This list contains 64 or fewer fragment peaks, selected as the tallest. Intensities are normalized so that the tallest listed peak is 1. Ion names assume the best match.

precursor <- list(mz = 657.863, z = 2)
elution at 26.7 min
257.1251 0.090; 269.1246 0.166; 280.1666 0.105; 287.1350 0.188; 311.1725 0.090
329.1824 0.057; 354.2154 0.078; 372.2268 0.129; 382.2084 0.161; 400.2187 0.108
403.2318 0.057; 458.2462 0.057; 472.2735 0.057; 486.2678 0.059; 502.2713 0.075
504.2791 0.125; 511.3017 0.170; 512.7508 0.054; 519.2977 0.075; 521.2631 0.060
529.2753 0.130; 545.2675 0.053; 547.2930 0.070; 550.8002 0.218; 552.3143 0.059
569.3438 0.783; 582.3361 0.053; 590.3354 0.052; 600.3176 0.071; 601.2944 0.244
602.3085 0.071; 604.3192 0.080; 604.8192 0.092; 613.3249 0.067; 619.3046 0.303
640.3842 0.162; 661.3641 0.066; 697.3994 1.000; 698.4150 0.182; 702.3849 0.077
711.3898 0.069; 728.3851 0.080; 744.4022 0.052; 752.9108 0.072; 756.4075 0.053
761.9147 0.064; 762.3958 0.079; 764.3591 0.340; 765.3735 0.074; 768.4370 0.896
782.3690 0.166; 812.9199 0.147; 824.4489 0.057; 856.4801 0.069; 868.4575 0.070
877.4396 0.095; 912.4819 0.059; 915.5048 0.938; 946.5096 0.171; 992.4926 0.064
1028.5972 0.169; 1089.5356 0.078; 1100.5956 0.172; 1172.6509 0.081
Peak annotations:
569.34 → y5
640.38 → y6
697.40 → y7
768.44 → y8
915.50 → y9
1028.60 → y10
1172.65 → y12
287.14 → b4
400.22 → b5
547.29 → b6
552.31 → y5-NH3
269.12 → b4-H2O
382.21 → b5-H2O
529.28 → b6-H2O
600.32 → b7-H2O
728.39 → b9-H2O
372.23 → a5
519.30 → a6
329.18 → internal AGSL
Likeliest peptide: AAGSLFAGAPPSLR
Estimated probability: 0.99
Formula: C59H95N17O17; Monoisotopic mass: 1313.7092 Da

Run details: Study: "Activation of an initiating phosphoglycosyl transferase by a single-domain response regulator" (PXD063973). Species sampled: Myxococcus xanthus DK 1622. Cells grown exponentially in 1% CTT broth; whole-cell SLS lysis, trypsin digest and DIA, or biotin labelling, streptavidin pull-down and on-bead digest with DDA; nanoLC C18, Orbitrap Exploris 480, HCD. Experimental condition: strain: DK1622 background; material: cells. Digestion enzyme: trypsin. Recorded with HCD fragmentation (instrument: Orbitrap Exploris 480).